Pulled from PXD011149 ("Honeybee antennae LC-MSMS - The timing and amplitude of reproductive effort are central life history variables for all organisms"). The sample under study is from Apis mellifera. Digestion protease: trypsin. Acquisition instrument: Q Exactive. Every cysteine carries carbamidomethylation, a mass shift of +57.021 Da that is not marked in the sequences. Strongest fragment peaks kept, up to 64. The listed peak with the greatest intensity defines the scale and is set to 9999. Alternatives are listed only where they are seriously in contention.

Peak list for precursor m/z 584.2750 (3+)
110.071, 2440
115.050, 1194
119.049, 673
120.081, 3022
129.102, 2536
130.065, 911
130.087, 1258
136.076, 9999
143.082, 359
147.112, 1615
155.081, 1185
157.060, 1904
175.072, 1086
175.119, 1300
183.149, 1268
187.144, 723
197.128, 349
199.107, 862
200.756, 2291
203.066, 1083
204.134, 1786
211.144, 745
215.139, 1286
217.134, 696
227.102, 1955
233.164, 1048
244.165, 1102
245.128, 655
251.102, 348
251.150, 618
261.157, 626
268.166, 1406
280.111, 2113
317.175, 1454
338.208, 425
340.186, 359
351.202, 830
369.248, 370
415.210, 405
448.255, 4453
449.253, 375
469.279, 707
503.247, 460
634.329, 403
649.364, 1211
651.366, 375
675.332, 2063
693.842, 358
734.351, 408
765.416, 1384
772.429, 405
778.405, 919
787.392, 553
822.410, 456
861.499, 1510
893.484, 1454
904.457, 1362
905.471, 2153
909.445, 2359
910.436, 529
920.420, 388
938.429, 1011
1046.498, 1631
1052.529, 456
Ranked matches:
1) SDYPELHSTSWPFGK - almost certain, 99%
PTMs: none | Molecular formula: C81H111N19O25 | Mass error: +1.9 ppm | Intensity explained: 44% | Cleavages seen: 9 of 14 | Protein match: Uncharacterized protein LOC409805 isoform X1 (LOC409805, A0A7M7GQ12) | Position in protein: 53-67 | Taxon: Apis mellifera | Residues whose order the peaks leave open: S1-D2, Y3-L6, T9-S10
Fragment annotation:
- y1, 147.112
- y2, 204.134
- y3, 351.202
- y4, 448.255
- y5, 634.329
- y7, 822.410
- y8, 909.445
- y9, 1046.498
- b2, 203.066
- y1-H2O, 129.102
- y1-NH3, 130.087
- a2, 175.072
- PEL internal, 340.186
- YPEL internal, 503.247
- immonium H, 110.071
- immonium F, 120.081
- immonium Y, 136.076